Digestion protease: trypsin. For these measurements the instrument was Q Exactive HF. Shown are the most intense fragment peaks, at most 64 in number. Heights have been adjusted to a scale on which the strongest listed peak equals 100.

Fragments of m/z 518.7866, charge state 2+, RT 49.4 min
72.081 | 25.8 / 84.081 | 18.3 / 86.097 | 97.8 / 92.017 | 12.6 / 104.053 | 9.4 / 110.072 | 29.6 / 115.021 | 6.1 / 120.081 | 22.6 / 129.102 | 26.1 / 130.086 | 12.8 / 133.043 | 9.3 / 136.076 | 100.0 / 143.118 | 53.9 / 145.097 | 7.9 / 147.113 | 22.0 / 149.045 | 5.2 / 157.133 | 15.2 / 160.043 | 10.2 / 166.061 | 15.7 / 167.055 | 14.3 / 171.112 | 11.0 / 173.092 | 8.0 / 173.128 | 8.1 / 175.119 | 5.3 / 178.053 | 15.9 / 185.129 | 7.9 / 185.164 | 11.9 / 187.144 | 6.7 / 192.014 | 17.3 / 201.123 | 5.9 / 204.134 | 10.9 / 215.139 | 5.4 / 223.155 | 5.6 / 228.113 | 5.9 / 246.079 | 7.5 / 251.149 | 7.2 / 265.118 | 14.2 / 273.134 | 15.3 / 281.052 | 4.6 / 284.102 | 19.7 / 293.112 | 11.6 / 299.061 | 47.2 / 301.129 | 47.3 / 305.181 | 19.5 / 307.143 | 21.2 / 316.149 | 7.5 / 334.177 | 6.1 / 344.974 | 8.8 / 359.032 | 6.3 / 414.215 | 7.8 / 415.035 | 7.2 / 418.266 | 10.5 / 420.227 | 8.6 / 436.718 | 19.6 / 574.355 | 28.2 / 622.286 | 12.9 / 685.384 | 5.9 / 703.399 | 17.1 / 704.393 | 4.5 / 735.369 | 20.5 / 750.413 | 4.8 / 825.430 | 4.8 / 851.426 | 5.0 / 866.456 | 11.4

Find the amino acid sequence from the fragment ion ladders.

Converting the precursor at m/z 518.7866 (2+) to neutral mass gives 1035.559 Da.

The y series goes from the C-terminus, and its starting value is water plus a proton (19.018):
y1 147.113: +128.095 = K
y2 204.134: +57.021 = G
y3 305.181: +101.047 = T
y4 418.266: +113.085 = L/I
y(n) 574.355: +156.089 = a gap that may be R, or G + V (this step gives no order)
y(n) 703.399: +129.044 = E
y(n) 866.456: +163.057 = Y
From the last y ion to the whole peptide (MH+): 170.11 = a gap that may be A + V, or G + L/I (this step gives no order)

b series (read from the N-terminus; start 1.007, a proton):
b2 171.112: +170.105 = a gap that may be A + V, or G + L/I (this step gives no order)
b3 334.177: +163.065 = Y

Putting the steps together: <170.105>YE<156.089>LTGK. This is not a full sequence. Leu and Ile weigh the same, so both are written L.

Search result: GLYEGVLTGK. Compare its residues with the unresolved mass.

GL accounts for the 170.105 gap (calc. 170.106).
GV accounts for the 156.089 gap (calc. 156.090).
Its calculated mass is 1035.560 Da, and the precursor gives 1035.559.

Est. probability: 99%
Peak annotations:
147.113: y1
204.134: y2
305.181: y3
418.266: y4
574.355: y6
703.399: y7
866.456: y8
171.112: b2
334.177: b3
129.102: y1-H2O
130.086: y1-NH3
685.384: y7-H2O
143.118: a2
187.144: internal LT-CO
215.139: internal LT
265.118: internal YE-CO
293.112: internal YE
72.081: imm. V
84.081: imm. K-NH3
86.097: imm. L/I
136.076: imm. Y